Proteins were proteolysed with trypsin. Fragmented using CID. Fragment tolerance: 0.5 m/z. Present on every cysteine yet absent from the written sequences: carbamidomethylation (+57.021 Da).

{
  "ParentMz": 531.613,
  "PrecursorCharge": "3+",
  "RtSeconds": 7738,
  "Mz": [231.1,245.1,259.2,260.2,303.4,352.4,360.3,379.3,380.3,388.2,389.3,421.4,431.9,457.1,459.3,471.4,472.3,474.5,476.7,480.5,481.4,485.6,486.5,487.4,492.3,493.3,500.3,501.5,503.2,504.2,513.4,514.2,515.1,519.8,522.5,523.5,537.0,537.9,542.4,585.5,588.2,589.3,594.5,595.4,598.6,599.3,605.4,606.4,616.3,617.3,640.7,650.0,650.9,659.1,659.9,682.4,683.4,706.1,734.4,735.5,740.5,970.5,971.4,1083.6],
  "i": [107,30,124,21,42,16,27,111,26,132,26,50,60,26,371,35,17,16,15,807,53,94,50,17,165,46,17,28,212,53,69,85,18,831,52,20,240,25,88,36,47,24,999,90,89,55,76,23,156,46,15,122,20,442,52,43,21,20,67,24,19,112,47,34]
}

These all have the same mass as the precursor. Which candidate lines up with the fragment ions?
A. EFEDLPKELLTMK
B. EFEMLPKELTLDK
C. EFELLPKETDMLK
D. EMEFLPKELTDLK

EFEDLPKELLTMK, listed as A. A count of matched b and y ions gives 10 for A, 8 for B, 6 for C and 7 for D.

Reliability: 0.99
Labelled peaks: 594.5 y10(2+), 480.5 y8(2+), 659.1 y11(2+), 537.0 y9(2+), 503.2 b4-18, 492.3 y4, 616.3 b5-18, 388.2 b3-18, 259.2 b2-18, 970.5 b8-18, 379.3 y3, 485.6 b8-18(2+), 542.4 b9-18(2+), 605.4 y5, 734.4 y6, 431.9 y7(2+), 504.2 b4-18 M+1, 971.4 b8-18 M+1, 493.3 y4 M+1, 617.3 b5-18 M+1, 303.4 y5(2+), 1083.6 b9-18, 380.3 y3 M+1, 389.3 b3-18 M+1, 735.5 y6 M+1, 606.4 y5 M+1